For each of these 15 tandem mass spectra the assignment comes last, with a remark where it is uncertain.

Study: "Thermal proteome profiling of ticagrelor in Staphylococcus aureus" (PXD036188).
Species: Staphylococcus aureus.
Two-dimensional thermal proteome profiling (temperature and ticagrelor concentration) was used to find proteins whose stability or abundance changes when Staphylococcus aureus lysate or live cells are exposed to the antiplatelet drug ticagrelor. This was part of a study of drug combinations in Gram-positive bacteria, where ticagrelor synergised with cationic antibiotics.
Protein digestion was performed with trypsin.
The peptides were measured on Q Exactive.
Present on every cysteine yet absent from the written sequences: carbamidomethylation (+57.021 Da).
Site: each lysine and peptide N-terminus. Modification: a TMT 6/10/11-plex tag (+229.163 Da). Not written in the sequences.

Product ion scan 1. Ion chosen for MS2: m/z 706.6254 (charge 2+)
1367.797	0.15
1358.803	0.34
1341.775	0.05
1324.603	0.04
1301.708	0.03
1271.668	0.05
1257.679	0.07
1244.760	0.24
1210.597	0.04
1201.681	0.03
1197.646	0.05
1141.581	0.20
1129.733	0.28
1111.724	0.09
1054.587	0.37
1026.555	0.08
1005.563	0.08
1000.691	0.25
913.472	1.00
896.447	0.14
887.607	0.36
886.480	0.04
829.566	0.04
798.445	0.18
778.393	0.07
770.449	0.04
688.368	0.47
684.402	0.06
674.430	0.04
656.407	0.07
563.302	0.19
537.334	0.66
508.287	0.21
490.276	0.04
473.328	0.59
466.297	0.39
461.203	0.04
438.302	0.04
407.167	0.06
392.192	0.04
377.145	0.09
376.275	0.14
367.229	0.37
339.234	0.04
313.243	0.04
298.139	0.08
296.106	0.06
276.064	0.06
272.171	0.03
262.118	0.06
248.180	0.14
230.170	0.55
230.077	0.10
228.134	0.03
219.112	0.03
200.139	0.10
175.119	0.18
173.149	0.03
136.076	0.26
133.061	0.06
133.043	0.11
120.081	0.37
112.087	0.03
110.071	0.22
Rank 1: no confident match

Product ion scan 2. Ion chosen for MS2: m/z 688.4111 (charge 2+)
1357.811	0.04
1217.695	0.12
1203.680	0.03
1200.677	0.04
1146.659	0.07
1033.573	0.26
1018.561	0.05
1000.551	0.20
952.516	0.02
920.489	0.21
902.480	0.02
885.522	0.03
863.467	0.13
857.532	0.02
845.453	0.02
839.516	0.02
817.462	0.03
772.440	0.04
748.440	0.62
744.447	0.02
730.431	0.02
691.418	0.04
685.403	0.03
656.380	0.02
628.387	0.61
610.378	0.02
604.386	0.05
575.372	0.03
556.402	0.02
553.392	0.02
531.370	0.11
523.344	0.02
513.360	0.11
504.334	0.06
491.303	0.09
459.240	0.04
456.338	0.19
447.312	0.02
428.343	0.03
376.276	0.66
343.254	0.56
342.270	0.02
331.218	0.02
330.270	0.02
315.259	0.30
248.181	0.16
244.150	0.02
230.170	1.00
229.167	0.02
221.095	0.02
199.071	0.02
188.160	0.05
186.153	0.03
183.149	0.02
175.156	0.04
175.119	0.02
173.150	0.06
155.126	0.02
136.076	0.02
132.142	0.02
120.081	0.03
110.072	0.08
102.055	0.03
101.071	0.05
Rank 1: DNIISLDK [low]
Identified fragments: 230.170 -> intact tag | 376.276 -> y1 | 1000.551 -> b7 | 491.303 -> y2 | 604.386 -> y3 | 691.418 -> y4 | 459.240 -> b2 | 772.440 -> b5 | 685.403 -> b4 | 885.522 -> b6 | 857.532 -> a6 | 744.447 -> a5

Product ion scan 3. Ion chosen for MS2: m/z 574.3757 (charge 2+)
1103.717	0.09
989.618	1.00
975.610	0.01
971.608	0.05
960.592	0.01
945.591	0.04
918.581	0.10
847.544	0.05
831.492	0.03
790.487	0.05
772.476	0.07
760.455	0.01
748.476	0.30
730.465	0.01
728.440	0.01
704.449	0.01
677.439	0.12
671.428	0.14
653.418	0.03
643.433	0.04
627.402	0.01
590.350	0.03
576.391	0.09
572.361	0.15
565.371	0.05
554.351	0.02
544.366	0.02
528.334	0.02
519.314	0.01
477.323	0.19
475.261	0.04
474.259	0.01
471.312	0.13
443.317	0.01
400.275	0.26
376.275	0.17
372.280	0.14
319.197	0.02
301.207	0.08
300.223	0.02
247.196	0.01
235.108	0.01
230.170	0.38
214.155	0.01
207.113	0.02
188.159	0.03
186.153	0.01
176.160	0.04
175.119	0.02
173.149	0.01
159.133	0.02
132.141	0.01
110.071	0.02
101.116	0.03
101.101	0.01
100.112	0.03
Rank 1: unknown

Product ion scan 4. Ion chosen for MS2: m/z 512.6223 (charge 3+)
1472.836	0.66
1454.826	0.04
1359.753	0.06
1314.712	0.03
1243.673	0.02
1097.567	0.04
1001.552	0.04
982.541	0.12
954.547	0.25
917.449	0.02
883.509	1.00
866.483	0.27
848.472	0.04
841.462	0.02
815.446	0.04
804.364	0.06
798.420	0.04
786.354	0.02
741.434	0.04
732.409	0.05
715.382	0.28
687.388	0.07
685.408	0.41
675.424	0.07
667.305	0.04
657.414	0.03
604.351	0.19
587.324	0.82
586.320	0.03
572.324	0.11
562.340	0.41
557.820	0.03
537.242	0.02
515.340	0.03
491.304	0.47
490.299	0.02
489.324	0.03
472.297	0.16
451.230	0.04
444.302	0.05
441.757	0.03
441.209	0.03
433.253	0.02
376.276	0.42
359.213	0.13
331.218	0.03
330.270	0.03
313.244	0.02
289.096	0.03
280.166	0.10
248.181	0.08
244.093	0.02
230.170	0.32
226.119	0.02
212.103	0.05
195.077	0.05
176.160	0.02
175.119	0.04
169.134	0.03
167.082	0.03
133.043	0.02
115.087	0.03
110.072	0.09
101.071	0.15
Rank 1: not identified

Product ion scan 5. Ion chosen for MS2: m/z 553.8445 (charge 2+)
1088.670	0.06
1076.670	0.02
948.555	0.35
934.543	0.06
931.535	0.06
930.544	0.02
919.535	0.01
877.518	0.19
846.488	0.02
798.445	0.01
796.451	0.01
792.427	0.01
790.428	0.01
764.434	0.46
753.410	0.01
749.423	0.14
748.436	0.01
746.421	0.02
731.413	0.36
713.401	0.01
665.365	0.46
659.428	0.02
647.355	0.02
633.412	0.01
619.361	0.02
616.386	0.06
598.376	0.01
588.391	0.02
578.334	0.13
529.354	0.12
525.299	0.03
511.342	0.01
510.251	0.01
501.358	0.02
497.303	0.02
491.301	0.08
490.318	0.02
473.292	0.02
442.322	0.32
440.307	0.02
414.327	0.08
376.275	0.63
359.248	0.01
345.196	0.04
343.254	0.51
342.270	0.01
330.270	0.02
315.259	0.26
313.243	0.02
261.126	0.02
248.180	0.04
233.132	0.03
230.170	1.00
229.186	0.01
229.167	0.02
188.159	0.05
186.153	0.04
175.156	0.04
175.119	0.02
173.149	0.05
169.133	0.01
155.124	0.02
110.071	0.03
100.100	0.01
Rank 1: unassigned

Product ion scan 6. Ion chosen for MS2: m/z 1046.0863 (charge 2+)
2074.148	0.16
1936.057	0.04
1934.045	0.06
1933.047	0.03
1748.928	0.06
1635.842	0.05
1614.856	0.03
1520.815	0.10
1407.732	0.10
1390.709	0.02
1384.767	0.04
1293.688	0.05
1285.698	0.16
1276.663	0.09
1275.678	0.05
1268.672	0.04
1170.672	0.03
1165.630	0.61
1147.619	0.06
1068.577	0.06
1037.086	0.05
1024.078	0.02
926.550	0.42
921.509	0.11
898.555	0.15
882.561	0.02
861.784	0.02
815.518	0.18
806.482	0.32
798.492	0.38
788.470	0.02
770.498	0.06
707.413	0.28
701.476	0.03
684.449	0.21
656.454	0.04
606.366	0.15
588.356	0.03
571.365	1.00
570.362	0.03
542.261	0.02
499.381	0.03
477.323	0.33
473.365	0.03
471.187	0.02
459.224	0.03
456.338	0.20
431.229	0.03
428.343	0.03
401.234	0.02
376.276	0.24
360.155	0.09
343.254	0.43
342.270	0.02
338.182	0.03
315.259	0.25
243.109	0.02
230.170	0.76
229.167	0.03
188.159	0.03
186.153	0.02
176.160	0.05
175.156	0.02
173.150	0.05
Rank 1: unidentified

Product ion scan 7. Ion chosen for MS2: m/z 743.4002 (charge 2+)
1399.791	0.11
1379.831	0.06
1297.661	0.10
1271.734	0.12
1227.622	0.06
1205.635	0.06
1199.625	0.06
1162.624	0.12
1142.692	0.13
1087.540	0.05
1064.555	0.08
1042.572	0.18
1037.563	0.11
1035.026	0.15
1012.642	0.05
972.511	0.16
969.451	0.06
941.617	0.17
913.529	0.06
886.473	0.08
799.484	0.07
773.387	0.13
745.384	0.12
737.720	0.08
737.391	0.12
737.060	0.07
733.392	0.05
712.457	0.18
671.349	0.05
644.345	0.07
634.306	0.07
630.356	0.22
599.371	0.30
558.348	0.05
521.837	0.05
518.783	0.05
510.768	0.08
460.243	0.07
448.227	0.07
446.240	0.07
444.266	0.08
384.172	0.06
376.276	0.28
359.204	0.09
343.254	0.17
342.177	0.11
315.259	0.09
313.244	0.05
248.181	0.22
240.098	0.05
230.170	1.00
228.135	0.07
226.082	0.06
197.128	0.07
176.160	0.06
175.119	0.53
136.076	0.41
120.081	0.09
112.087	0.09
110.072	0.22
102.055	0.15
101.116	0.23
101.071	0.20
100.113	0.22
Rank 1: no reliable match

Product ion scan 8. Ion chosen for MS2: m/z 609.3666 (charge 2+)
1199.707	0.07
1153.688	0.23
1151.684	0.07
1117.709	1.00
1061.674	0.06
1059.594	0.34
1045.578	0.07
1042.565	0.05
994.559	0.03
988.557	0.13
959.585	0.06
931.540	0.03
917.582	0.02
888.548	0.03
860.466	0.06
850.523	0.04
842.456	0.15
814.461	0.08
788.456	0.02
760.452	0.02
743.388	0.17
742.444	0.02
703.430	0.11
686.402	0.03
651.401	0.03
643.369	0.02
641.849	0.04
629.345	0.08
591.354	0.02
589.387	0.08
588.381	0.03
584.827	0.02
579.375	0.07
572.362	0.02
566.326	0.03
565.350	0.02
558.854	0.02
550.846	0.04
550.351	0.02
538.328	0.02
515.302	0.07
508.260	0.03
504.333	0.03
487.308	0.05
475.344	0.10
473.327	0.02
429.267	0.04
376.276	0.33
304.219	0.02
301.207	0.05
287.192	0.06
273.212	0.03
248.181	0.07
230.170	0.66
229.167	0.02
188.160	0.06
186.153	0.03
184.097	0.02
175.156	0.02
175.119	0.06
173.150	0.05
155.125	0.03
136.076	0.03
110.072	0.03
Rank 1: no reliable match

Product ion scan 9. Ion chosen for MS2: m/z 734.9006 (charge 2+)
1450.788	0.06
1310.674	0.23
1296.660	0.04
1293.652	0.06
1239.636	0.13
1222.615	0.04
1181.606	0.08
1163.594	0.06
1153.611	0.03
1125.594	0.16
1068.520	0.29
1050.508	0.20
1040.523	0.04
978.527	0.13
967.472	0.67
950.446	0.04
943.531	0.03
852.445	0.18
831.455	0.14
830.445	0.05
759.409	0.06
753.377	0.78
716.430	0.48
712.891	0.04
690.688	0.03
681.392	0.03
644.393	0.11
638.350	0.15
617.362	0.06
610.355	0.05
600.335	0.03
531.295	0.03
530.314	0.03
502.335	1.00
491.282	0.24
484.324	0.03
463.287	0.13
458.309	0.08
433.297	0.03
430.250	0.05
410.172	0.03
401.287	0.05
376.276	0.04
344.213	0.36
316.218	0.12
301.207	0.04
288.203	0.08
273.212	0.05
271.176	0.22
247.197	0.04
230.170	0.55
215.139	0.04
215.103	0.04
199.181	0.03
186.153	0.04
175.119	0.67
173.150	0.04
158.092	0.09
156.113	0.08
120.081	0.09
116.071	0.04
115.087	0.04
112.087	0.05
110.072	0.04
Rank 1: no confident match

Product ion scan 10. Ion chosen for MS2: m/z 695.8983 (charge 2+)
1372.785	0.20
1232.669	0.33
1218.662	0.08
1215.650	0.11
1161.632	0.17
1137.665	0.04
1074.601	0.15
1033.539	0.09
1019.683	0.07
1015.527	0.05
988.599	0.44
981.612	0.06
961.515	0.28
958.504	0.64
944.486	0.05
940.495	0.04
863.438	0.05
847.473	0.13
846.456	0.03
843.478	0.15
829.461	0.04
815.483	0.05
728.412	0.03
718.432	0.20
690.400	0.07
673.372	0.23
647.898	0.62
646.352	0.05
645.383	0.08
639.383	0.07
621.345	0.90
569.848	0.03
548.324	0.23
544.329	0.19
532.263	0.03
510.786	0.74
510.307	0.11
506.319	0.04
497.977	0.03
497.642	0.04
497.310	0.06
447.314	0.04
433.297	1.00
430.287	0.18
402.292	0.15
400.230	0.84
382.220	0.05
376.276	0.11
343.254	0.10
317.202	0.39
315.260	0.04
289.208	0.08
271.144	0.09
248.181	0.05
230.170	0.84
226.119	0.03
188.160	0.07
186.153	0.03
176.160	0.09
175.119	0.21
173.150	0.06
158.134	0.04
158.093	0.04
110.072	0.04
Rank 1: SINENDLK [very low]
Identified fragments: 230.170 -> intact tag | 317.202 -> b1 | 961.515 -> y6 | 673.372 -> b4 | 718.432 -> y4 | 544.329 -> b3 | 430.287 -> b2 | 402.292 -> a2 | 1074.601 -> y7 | 847.473 -> y5 | 376.276 -> y1 | 289.208 -> a1 | 1015.527 -> b7 | 944.486 -> y6-NH3 | 829.461 -> y5-H2O

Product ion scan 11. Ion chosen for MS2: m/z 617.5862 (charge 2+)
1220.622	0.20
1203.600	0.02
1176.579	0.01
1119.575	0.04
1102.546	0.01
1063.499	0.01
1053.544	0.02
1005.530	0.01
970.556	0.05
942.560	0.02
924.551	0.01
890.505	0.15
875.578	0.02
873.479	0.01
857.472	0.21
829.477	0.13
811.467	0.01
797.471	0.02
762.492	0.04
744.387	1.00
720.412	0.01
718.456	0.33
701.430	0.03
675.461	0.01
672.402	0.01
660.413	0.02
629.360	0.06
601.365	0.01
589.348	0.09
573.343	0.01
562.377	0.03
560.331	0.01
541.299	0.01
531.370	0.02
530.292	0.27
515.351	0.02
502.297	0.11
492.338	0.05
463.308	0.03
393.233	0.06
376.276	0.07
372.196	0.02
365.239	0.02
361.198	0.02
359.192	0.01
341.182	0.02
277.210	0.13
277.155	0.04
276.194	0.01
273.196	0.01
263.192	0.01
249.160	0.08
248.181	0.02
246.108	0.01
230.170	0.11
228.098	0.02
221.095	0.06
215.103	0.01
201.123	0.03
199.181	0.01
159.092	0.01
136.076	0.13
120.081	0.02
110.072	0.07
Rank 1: unassigned

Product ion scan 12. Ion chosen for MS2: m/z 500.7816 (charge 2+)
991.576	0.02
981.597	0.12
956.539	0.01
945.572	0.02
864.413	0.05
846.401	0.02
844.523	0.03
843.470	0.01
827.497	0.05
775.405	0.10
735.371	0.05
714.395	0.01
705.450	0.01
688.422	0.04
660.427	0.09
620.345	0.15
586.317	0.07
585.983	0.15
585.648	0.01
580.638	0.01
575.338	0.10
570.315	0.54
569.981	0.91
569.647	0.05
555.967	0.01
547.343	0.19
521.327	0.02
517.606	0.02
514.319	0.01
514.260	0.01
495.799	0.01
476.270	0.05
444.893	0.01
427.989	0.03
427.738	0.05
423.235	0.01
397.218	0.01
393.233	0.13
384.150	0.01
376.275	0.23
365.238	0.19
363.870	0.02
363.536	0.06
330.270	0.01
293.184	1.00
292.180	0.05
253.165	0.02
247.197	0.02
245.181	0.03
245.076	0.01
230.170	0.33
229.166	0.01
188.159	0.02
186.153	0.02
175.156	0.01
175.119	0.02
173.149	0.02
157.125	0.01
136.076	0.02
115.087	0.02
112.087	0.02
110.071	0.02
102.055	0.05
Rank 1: none found

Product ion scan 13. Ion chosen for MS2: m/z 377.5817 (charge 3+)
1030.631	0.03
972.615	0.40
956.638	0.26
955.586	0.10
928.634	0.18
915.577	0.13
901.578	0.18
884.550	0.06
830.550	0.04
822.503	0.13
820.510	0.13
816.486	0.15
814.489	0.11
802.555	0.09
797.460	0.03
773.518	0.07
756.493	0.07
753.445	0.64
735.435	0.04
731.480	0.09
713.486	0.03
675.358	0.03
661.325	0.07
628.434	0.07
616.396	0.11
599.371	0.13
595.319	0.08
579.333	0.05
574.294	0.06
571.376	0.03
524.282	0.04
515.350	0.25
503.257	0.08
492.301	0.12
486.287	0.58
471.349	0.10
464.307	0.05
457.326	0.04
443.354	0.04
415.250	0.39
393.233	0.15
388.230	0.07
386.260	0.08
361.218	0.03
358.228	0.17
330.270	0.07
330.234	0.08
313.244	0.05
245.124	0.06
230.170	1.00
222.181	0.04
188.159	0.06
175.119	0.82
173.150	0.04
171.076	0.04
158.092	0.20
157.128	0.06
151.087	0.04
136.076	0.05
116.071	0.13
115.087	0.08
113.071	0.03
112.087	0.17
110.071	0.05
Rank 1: unassigned

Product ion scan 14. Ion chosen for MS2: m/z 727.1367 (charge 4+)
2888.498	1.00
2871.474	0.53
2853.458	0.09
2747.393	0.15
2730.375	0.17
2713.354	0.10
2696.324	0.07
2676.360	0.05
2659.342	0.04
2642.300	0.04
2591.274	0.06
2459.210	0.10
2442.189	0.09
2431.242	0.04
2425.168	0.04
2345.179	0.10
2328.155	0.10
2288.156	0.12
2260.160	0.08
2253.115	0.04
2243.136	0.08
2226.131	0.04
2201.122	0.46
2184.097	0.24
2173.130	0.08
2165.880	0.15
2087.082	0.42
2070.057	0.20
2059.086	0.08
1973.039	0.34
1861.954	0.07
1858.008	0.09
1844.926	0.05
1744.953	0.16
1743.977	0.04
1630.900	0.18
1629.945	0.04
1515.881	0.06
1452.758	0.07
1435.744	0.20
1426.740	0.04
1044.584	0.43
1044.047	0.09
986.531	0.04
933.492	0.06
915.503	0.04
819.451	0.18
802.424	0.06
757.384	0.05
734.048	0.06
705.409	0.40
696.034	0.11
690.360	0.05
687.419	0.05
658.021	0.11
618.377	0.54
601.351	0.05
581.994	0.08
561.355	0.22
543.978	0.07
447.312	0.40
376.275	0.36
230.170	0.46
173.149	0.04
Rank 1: no reliable match

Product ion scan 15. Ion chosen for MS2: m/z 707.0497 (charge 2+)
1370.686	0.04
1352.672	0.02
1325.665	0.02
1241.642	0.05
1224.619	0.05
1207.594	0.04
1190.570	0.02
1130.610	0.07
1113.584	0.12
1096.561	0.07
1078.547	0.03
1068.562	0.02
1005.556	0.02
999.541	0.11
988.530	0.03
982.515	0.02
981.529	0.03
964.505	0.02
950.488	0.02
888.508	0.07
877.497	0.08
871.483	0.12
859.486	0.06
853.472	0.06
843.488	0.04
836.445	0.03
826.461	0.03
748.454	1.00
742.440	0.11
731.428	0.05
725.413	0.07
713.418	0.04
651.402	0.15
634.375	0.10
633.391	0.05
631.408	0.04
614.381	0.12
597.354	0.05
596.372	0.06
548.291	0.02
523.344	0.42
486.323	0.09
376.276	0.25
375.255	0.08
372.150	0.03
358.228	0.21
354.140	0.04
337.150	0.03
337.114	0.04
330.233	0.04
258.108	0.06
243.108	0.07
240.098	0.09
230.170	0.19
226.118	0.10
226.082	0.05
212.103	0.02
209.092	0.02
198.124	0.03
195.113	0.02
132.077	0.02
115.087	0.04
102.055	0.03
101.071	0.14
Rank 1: unknown